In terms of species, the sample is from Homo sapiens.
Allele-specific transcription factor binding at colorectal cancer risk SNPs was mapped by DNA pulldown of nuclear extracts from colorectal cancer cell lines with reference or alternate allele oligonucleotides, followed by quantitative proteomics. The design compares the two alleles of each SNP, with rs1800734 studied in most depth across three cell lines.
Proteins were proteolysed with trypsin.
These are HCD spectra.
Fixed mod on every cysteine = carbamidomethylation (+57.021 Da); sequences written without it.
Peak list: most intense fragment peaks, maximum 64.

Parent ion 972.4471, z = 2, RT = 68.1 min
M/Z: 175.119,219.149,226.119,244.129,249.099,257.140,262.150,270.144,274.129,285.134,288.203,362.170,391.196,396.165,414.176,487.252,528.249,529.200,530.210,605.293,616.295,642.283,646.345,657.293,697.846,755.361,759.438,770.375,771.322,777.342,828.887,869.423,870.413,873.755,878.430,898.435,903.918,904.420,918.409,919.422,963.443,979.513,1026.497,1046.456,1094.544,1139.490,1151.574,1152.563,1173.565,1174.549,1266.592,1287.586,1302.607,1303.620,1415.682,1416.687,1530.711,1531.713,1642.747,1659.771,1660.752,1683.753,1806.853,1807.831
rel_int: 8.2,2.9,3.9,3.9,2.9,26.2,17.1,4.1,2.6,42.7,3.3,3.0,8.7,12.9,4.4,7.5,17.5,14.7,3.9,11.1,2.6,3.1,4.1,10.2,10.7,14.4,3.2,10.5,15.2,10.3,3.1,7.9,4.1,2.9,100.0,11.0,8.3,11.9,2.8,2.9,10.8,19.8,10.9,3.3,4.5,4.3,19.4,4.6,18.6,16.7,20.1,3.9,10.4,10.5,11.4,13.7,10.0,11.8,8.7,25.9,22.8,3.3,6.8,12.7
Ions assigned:
| m/z | ion |
|---|---|
| 175.119 | y1 |
| 262.150 | y2 |
| 391.196 | y3 |
| 528.249 | y4 |
| 657.293 | y5 |
| 770.375 | y6 |
| 898.435 | y7 |
| 1026.497 | y8 |
| 1173.565 | y9 |
| 1302.607 | y10 |
| 1415.682 | y11 |
| 1530.711 | y12 |
| 1659.771 | y13 |
| 1806.853 | y14 |
| 903.918 | y14^2+ |
| 285.134 | b2 |
| 414.176 | b3 |
| 529.200 | b4 |
| 642.283 | b5 |
| 771.322 | b6 |
| 918.409 | b7 |
| 1046.456 | b8 |
| 1287.586 | b10 |
| 777.342 | b12^2+ |
| 1642.747 | y13-17 |
| 396.165 | b3-18 |
| 257.140 | a2 |
| 963.443 | prec-18^2+ |
| 904.420 | y14^2+ isotope |
| 1303.620 | y10 isotope |
| 1416.687 | y11 isotope |
| 1531.713 | y12 isotope |
Best hit: HFEDLEFQQLEHESR (very strong, 99%)
Chemical formula: C85H122N24O29
Error: -0.7 ppm
Intensity explained: 54%
From protein: Pleckstrin homology-like domain family B member 2 (PHLDB2, Q86SQ0)
Protein's organism: Homo sapiens
Residues whose order the peaks leave open: none